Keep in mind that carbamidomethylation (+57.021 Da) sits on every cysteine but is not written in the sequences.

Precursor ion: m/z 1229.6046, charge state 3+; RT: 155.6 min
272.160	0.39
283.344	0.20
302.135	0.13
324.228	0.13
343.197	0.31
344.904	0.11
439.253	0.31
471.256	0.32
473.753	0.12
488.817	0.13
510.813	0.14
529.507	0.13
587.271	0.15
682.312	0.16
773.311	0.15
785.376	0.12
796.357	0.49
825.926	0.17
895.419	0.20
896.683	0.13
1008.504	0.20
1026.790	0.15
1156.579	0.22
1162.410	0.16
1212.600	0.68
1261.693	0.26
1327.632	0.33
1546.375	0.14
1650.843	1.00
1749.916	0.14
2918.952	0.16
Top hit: SALAQPQMMVVSDTAEMFVPLLDGFLVNYQESR 0.90
Molecular formula: C163H256N40O51S3 | Monoisotopic mass: 3685.7830 Da | Cleavages seen: 12 of 32 | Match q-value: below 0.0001 | Observed mass: 3685.792 Da
Fragment assignments:
- b3, 272.160
- internal VSD, 302.135
- internal PLL, 324.228
- b4, 343.197
- internal PLLD, 439.253
- b5, 471.256
- internal PQMMV, 587.271
- y5, 682.312
- y6, 796.357
- y14++, 825.926
- y7, 895.419
- y8, 1008.504
- b11, 1156.579
- y10, 1212.600
- y11, 1327.632
- y14, 1650.843
- y15, 1749.916

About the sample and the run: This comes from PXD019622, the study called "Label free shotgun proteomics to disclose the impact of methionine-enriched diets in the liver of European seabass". The sample was obtained from Dicentrarchus labrax. Sample conditions: material: liver; time: 85 days of feeding. Enzyme used for proteolysis: trypsin. MS instrument: Q Exactive.